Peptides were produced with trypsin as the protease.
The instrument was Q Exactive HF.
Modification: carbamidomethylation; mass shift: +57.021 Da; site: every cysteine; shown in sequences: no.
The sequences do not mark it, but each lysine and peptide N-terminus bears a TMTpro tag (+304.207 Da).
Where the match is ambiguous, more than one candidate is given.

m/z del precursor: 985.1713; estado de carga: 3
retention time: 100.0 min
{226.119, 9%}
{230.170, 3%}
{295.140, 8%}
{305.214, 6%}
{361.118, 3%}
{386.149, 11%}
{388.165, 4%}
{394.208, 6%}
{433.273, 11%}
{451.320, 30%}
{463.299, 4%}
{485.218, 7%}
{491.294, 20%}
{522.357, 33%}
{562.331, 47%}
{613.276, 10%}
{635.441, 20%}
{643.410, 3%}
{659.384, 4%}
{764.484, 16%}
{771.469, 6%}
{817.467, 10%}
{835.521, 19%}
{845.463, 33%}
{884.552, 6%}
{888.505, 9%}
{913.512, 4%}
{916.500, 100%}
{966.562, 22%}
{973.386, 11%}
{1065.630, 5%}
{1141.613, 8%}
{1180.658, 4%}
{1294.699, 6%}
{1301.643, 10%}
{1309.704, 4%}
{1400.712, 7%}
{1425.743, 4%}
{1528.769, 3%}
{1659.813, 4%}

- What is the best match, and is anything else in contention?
  WAPWAPQCVQMNDVMAELAK (confidence 0.99)

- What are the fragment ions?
  451.320 -> y1; 522.357 -> y2; 635.441 -> y3; 764.484 -> y4; 835.521 -> y5; 966.562 -> y6; 1065.630 -> y7; 1180.658 -> y8; 1294.699 -> y9; 1425.743 -> y10; 491.294 -> b1; 562.331 -> b2; 659.384 -> b3; 845.463 -> b4; 916.500 -> b5; 1141.613 -> b7; 1301.643 -> b8; 1400.712 -> b9; 1528.769 -> b10; 1659.813 -> b11; 463.299 -> a1; 817.467 -> a4; 888.505 -> a5; 226.119 -> PQ internal; 361.118 -> MND internal; 386.149 -> PQC internal; 388.165 -> QCV internal; 485.218 -> PQCV internal; 613.276 -> PQCVQ internal; 305.214 -> tag ion

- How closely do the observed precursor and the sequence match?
  Error -0.8 ppm vs. calculated m/z 985.1721.

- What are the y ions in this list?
  y1, y2, y3, y4, y5, y6, y7, y8, y9 and y10.

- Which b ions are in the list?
  b1, b2, b3, b4, b5, b7, b8, b9, b10 and b11.

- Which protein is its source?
  Glutaredoxin-3 (Glrx3, Q9JLZ1), residues 41 to 60.